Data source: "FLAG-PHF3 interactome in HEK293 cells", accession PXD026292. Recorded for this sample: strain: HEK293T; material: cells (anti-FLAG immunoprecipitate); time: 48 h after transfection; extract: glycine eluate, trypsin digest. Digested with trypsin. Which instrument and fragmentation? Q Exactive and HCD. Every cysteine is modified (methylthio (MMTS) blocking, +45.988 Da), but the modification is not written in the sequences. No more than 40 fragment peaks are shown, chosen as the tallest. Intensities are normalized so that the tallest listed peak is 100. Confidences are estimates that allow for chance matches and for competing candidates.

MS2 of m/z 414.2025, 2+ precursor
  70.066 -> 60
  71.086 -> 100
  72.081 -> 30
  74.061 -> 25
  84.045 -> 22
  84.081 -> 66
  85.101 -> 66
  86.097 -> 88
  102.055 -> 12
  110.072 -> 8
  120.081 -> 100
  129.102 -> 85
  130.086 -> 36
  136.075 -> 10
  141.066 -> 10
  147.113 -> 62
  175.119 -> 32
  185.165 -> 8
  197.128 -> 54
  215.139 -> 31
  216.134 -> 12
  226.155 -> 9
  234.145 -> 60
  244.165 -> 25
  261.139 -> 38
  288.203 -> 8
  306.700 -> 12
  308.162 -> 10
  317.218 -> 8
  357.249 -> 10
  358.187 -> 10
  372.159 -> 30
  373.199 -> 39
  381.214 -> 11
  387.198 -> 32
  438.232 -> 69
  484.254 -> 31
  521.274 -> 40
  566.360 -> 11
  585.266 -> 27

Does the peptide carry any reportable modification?
Yes, this peptide has oxidation on M3.

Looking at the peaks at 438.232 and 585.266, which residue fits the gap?
Gap of 147.034 observed, consistent with residue mass 147.035 for methionine (M) with oxidation.

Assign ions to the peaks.
84.05  E-H2O immonium
84.08  K-NH3 immonium
86.10  L/I immonium
102.06  a1
120.08  F immonium
129.10  y1-H2O
130.09  y1-NH3
147.11  y1
215.14  a2
216.13  y2-H2O
234.15  y2
372.16  b3-H2O
381.21  y3
438.23  y4
521.27  y5-CH4SO
585.27  y5

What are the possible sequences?
1. ELM(+15.99)GFSK: 99%

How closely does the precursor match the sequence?
A theoretical m/z of 414.2020 puts the error at +1.2 ppm.

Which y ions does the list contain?
y1, y2, y3, y4 and y5.

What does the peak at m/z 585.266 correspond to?
Peak at m/z 585.266, assigned y5: the last 5 residues (MGFSK), charge 1+.